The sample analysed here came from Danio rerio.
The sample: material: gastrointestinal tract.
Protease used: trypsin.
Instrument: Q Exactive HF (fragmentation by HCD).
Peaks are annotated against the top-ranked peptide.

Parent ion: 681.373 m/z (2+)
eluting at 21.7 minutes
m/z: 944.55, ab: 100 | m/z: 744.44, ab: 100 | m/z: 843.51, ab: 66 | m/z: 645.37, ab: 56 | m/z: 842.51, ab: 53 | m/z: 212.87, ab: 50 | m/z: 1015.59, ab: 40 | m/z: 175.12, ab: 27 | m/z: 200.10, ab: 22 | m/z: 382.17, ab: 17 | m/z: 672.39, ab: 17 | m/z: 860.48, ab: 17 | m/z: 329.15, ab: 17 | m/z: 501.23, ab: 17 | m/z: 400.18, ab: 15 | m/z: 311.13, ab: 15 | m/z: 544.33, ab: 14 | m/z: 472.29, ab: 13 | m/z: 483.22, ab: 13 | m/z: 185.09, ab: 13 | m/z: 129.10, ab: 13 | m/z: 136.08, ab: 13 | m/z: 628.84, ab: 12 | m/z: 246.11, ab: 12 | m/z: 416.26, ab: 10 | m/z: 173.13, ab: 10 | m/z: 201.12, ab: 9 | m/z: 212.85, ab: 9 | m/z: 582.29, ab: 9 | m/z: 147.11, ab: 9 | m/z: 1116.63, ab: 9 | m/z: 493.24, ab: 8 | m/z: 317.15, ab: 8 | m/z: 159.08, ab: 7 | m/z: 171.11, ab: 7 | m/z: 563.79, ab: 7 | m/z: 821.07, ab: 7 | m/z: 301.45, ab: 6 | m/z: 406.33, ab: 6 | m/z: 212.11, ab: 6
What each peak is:
175.12	y1
416.26	y3
544.33	y4
645.37	y5
744.44	y6
843.51	y7
944.55	y8
1015.59	y9
1116.63	y10
246.11	b3
628.84	y12-H2O++
329.15	b4-H2O
400.18	b5-H2O
501.23	b6-H2O
159.08	internal-GT
173.13	internal-TV-CO
201.12	internal-TV
Assignment: SGTTATVVTQQIR (confidence 0.99)
Modified residues: none; Chemical formula: C56H100N18O21; Monoisotopic mass: 1360.7310 Da; Share of listed intensity explained: 61%; Bond coverage: 9 of 12; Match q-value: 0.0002; Source protein: Plac8 onzin related protein 1 isoform X1 (ponzr1, A0AC58FZV1); Species: Danio rerio; Neutral mass: 1360.731 Da